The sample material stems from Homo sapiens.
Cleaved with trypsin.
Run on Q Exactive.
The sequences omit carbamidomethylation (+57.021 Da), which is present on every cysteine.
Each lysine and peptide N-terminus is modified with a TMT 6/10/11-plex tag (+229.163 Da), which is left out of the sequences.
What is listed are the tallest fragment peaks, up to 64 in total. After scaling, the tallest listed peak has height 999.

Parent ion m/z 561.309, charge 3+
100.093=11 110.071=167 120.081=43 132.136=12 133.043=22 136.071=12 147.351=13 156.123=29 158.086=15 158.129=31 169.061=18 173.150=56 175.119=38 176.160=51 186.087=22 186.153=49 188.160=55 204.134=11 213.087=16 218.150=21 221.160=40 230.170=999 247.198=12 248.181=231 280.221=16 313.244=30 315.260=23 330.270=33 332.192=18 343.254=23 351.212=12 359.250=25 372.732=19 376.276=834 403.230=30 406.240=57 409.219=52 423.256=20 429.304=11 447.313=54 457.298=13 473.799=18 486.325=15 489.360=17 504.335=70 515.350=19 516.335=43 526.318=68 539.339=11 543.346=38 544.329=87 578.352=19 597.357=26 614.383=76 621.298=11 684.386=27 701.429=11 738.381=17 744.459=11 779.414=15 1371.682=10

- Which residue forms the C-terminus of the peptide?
  Lysine [K].

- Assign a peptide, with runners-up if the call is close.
  RLDSATACMAK
Est. probability: 0.99

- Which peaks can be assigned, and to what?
  133.04: imm(C(cam))
230.17: intact tag
351.21: b4^2
359.25: y1-17
376.28: y1
429.30: y2-18
447.31: y2
578.35: y3
597.36: b3-17
614.38: b3
684.39: b4-17
738.38: y4

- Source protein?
  Long-chain specific acyl-CoA dehydrogenase, mitochondrial (ACADL, P28330), residues 359 to 369.

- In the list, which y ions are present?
  y1, y2, y3 and y4.